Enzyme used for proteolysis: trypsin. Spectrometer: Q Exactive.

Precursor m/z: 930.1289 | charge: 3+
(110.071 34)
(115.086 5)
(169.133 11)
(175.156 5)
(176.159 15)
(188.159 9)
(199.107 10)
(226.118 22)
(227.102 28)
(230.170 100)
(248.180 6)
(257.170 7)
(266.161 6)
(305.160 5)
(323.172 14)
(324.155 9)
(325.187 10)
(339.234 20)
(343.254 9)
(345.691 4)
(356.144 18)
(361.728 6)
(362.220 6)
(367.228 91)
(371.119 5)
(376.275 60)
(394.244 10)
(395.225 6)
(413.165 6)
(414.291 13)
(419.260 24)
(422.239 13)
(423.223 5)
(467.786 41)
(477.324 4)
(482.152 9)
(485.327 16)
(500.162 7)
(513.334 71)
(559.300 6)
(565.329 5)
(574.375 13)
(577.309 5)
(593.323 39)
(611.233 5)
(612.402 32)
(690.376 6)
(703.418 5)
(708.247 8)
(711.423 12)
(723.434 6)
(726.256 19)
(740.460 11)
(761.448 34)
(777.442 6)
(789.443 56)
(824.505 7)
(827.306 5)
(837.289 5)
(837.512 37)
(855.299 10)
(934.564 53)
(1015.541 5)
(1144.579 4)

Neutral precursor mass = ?
Applying (m/z − 1.00728) × 3 yields 2787.365 Da.

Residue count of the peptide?
Peptide length = 20 residues.

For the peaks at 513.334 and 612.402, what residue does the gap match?
Gap 99.068: valine (V), residue mass 99.068.

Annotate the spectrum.
376.275 is y1 +K(+229.16), 513.334 is y2 +H, 257.170 is y2 2+, 612.402 is y3 +V, 740.460 is y4 +Q, 837.512 is y5 +P, 419.260 is y5 2+, 934.564 is y6 +P, 467.786 is y6 2+, 367.228 is b1 +(+229.16)-H, 593.323 is b3 +PE, 690.376 is b4 +P, 345.691 is b4 2+, 789.443 is b5 +V, 395.225 is b5 2+, 1015.541 is b7 +PE, 1144.579 is b8 +E, 723.434 is y4-NH3, 362.220 is y4-NH3 2+, 339.234 is a1, 565.329 is a3, 761.448 is a5, 199.107 is PE-CO internal, 226.118 is PQ internal, 227.102 is PE internal, 323.172 is PPQ internal, 324.155 is PEP internal, 325.187 is PQV internal, 356.144 is PEE internal, 413.165 is PEEG internal, 422.239 is PPQV internal, 423.223 is PEPV internal, 559.300 is PPQVH internal, 110.071 is immonium H, 230.170 is cleaved tag

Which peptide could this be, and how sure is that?
(+229.16)-HPEPVPEEGS(+79.97)EDELPPQVHK(+229.16) - confident, 99%

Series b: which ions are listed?
b1, b3, b4, b5, b7 and b8.

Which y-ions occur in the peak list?
y1, y2, y3, y4, y5 and y6.

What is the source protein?
Autophagy-related protein 9A (ATG9A, Q7Z3C6), residues 819 to 838.

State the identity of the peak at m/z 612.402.
It is y3 at m/z 612.402: the last 3 residues (VHK), charge 1+.